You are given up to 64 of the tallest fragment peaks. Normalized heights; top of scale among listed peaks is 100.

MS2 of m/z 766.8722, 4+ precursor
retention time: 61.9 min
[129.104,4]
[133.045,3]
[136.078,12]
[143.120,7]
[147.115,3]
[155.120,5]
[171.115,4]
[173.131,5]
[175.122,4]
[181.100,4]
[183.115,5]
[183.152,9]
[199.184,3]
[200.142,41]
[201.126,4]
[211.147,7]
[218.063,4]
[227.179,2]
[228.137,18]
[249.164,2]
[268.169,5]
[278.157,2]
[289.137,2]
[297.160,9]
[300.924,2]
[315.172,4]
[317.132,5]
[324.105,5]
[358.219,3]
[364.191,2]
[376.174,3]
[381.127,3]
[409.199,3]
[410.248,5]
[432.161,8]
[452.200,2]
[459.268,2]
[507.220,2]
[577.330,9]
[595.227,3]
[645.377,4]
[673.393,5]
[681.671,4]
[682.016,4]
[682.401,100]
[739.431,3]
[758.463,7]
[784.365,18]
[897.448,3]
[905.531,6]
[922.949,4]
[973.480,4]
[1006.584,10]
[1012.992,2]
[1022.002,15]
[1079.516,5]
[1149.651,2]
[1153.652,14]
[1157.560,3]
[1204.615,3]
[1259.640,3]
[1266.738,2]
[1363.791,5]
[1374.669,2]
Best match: NISLYC[Carbamidomethyl]GVDPTGDSMHIGHLIPFMMMK (prob. 99%)
Formula: C134H210N34O38S5
Error: +14.6 ppm
Neutral mass: 3063.460 Da
Residues the ladder does not order: N1-I2, L4-C6, G7-V8, G12-I17, G18-L20, P22-M24
Annotated peaks: y1-H2O = 129.104, imm(C(cam)) = 133.045, imm(Y) = 136.078, y1 = 147.115, a2 = 200.142, b2 = 228.137, y2 = 278.157, b3-H2O = 297.160, b3 = 315.172, int. C[Carbamidomethyl]GV = 317.132, int. IPF = 358.219, int. SLY = 364.191, int. PFM = 376.174, int. YC[Carbamidomethyl]G = 381.127, y3 = 409.199, b4-H2O = 410.248, int. C[Carbamidomethyl]GVD = 432.161, int. PFMM = 507.220, y18³⁺ = 681.671, y6 = 784.365, y7 = 897.448, y16²⁺ = 922.949, y17²⁺ = 973.480, y18-H2O²⁺ = 1012.992, y18²⁺ = 1022.002, y19²⁺ = 1079.516, y21²⁺ = 1157.560, y10 = 1204.615
Likely also present: GIPIFTFINKLDR [z=2] - b2 = 171.115, y1 = 175.122, b3 = 268.169, y5 = 645.377, y6 = 758.463, y7 = 905.531, y8 = 1006.584, y9 = 1153.652, y10 = 1266.738, y11 = 1363.791

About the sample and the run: Conditions of this sample: material: bacterial cells; medium: meat simulation medium; time: exponential growth phase. Digestion was done with trypsin. Acquired on Q Exactive HF-X with HCD.